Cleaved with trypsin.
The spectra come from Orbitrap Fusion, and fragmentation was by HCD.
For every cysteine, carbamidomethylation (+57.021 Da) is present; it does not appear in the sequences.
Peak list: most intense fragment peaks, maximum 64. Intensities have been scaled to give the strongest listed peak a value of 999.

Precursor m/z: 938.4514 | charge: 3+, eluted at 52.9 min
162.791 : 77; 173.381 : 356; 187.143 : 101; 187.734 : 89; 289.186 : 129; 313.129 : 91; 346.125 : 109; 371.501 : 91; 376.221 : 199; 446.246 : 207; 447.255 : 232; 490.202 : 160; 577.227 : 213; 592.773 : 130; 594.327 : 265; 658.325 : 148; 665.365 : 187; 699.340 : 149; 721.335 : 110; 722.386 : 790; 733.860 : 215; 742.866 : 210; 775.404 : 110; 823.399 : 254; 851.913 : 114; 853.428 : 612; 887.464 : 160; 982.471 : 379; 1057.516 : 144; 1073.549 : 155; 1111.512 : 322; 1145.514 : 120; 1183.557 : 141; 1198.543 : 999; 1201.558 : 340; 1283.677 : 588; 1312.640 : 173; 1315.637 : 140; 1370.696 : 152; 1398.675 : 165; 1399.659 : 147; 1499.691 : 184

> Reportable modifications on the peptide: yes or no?
Modified: yes (oxidation on M6 and deamidation on Q17).

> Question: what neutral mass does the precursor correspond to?
Neutral mass = 3 × (m/z − 1.00728) = 2812.332 Da.

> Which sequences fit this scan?
TLTFNM[+15.9949]VYASGLTSLSQ[+0.9840]EMGAFASAAK
Conf.: 99%

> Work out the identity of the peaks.
y3 at 289.19 | y4 at 376.22 | y5 at 447.26 | y6 at 594.33 | y7 at 665.37 | y8 at 722.39 | y9 at 853.43 | y10 at 982.47 | y11 at 1111.51 | y12 at 1198.54 | y14 at 1398.68 | b7 at 823.40 | b9 at 1057.52 | b11 at 1201.56 | b11-H2O at 1183.56 | a2 at 187.14 | internal SQ[+0.9840]E at 346.13

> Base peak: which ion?
Peak at m/z 1198.543, assigned y12: the last 12 residues (SQEMGAFASAAK), charge 1+.

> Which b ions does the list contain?
b7, b9 and b11.

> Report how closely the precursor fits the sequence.
The expected m/z is 938.4506, making the error +0.9 ppm.